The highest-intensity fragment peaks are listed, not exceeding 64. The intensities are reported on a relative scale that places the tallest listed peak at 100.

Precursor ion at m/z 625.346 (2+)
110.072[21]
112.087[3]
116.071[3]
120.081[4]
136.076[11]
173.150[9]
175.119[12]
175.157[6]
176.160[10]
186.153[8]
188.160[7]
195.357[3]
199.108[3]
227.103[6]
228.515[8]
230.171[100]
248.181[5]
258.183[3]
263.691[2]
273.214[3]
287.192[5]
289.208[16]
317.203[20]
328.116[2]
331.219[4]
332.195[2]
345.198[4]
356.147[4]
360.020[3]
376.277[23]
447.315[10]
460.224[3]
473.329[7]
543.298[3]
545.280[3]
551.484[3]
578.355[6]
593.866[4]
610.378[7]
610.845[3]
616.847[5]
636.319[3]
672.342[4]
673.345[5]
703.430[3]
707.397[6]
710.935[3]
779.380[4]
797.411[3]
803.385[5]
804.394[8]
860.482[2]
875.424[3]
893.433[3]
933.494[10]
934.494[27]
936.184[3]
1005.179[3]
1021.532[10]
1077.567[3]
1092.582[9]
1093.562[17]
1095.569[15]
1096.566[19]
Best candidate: [TMT6plex]-SPEEMAK[TMT6plex] (0.95)
Modifications: a TMT 6/10/11-plex tag on the N-terminus and a TMT 6/10/11-plex tag on K7 | Formula: C48[13C]8H94N10[15N]2O17S | Matched intensity: 40% | Bond coverage: 5 of 6 | Organism: Saccharomyces cerevisiae | Measured neutral mass: 1248.677 Da | Peptide ends: one end was not made by the enzyme | Stretches of unproven order: P2-E3
Matched peaks: y1+ +K[TMT6plex] = 376.277, y2+ +A = 447.315, y3+ +M = 578.355, y4+ +E = 707.397, y6+ +PE = 933.494, b1+ +[TMT6plex]-S = 317.203, b3+ +PE = 543.298, b4+ +E = 672.342, b5+ +M = 803.385, y4-H2O++ = 345.198, a1+ = 289.208, int(PEE) = 356.147, intact tag = 230.171

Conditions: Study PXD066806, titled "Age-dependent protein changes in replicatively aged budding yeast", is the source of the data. The sample was obtained from Saccharomyces cerevisiae. Nuclei isolated with a kit, bead-beaten in urea buffer, reduced, alkylated, methanol/chloroform precipitated, trypsin digested, C18 desalted, TMT labelled and pooled; nano C18 LC, 2 h gradient, Q Exactive HF-X, HCD MS2. Experimental condition: strain: BY4743 (diploid); material: isolated nuclei. Proteolysis: trypsin.